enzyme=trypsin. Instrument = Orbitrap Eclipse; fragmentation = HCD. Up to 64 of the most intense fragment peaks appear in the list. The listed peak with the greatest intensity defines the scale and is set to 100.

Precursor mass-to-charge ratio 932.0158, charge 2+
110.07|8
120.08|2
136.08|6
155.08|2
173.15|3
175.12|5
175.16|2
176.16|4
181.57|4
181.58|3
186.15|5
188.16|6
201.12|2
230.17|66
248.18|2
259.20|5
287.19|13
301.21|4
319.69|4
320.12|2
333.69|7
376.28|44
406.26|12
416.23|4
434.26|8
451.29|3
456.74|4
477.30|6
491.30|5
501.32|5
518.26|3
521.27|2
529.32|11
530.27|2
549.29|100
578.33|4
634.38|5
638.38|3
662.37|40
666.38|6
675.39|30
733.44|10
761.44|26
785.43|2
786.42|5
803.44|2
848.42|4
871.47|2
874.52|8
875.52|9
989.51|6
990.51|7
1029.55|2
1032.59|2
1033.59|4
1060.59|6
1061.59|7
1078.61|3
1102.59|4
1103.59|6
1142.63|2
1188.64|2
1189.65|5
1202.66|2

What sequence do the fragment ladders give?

Given a precursor m/z of 932.0158 and a charge of 2+, the neutral mass equals 1862.017 Da.

y ions: C-terminus first, starting mass water plus a proton (19.018):
y1 376.28: +357.26 = K(+229.16)
y2 491.30: +115.02 = D
y3 578.33: +87.03 = S
y4 675.39: +97.06 = P
y5 803.44: +128.05 = Q
y(n) 989.51: +186.07 = possibly W, or A + D, or E + G (order not shown)
y(n) 1102.59: +113.08 = L/I
Remaining mass between the last y ion and MH+: 760.43 = a gap of unknown composition

Reading from the N-terminal end, the b series starts at a proton (1.007):
b1 287.19: +286.18 = G with the terminal +229.16
b2 434.26: +147.07 = F
b3 549.29: +115.03 = D
b4 662.37: +113.08 = L/I
b5 761.44: +99.07 = V
b6 874.52: +113.08 = L/I
b(n) 1060.59: +186.07 = possibly W, or A + D, or E + G (order not shown)
b(n) 1188.64: +128.05 = Q

So far the sequence reads [+229.1629]-GFDLVL[186.07]QPSDK[+229.1629], with masses in place of the unread parts. Each L may be isoleucine.

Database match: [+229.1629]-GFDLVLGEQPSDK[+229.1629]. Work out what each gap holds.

186.07 = GE (calculated 186.064)
Whole peptide: calculated 1862.019 Da, measured 1862.017.

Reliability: near certain
Ion assignments: 376.28: y1 | 491.30: y2 | 578.33: y3 | 675.39: y4 | 803.44: y5 | 989.51: y7 | 1102.59: y8 | 287.19: b1 | 434.26: b2 | 549.29: b3 | 662.37: b4 | 761.44: b5 | 874.52: b6 | 1060.59: b8 | 1188.64: b9 | 785.43: y5-18 | 786.42: y5-17 | 259.20: a1 | 406.26: a2 | 634.38: a4 | 733.44: a5 | 1032.59: a8 | 120.08: imm F | 230.17: whole tag | 990.51: y7 M+1 | 1061.59: b8 M+1
Probably co-isolated: [+229.1629]-EGLHYTEVC[+57.0215]GYDIASPNAGPLFR/3 at m/z 932.46, with 175.12: y1 | 416.23: b2 | 529.32: b3 | 666.38: b4 | 871.47: y8 | 1029.55: y10 | 1142.63: y11